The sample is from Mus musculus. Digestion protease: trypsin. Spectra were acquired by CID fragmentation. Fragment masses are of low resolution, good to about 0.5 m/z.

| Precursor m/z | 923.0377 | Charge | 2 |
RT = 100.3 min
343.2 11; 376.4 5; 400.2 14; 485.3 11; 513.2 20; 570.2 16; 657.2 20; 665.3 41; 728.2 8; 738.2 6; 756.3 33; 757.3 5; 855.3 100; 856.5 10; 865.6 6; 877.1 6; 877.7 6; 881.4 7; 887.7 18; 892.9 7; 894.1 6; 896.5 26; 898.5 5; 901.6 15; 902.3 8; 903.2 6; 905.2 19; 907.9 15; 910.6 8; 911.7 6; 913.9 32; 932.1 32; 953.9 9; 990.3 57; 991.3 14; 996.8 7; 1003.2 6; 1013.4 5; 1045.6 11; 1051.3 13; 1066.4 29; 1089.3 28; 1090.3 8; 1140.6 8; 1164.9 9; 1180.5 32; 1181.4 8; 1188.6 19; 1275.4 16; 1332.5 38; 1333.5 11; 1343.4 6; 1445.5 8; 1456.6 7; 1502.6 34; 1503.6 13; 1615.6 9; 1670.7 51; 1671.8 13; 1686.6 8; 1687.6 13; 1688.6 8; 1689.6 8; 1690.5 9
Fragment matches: 665.3 y5, 990.3 y8, 1089.3 y9, 1188.6 y10, 1275.4 y11, 1332.5 y12, 1445.5 y13, 1502.6 y14, 343.2 b1, 400.2 b2, 513.2 b3, 570.2 b4, 657.2 b5, 756.3 b6, 855.3 b7, 1180.5 b10, 1343.4 b11, 1456.6 b12, 1670.7 b14, 738.2 b6-H2O, 485.3 a3, 728.2 a6, 913.9 precursor-H2O++, 757.3 b6 iso1, 856.5 b7 iso1, 991.3 y8 iso1, 1090.3 y9 iso1, 1181.4 b10 iso1, 1333.5 y12 iso1, 1503.6 y14 iso1, 1671.8 b14 iso1
Potential peptides:
1. [TMT6plex]-LGLGSVVPVEYLVDR - 99%
Mods: a TMT 6/10/11-plex tag on the N-terminus
Elemental formula: C82[13C]4H142N19[15N]O24
Theoretical neutral mass: 1844.0610 Da
Intensity explained: 66%
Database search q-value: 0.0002
Protein: Lysine-specific demethylase 3B (Kdm3b, Q6ZPY7)
Residues: 130-144
Protein's organism: Mus musculus
Neutral mass: 1844.061 Da
Order taken from the database: P8-E10, V13-D14